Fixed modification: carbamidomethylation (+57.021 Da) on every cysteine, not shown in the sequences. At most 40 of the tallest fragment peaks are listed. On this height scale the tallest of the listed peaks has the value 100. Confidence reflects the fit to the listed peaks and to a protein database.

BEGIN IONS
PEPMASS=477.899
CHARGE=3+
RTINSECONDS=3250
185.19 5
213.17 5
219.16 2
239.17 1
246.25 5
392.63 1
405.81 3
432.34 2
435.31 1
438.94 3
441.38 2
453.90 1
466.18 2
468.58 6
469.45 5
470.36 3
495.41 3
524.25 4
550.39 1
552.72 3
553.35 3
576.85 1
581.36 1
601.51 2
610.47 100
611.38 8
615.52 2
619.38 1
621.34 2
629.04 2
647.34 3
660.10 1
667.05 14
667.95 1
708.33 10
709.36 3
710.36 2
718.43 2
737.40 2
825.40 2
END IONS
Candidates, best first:
1) VLDDISQGHYER | 0.98
Mods: none; Chemical formula: C61H94N18O22; Monoisotopic mass: 1430.6790 Da; Bonds covered: 4 of 11; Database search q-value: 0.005; Order not fixed by the main ion series: I5-R12
Fragment annotation:
495.41 y8^2+
552.72 y9^2+
610.47 y10^2+
667.05 y11^2+
213.17 b2
405.81 b8-H2O^2+
185.19 a2

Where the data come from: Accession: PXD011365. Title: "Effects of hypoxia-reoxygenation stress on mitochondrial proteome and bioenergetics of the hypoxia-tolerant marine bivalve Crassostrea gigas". The analysed material came from Magallana gigas. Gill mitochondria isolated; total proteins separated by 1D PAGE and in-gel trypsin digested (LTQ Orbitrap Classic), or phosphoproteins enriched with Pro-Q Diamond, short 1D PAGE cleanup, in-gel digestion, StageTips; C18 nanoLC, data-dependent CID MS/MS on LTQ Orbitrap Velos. Experimental condition: material: gill mitochondria; extract: phosphoprotein-enriched mitochondrial proteins. The protease here was trypsin. Fragmentation method: CID. Expect fragment mass errors of up to 0.5 m/z.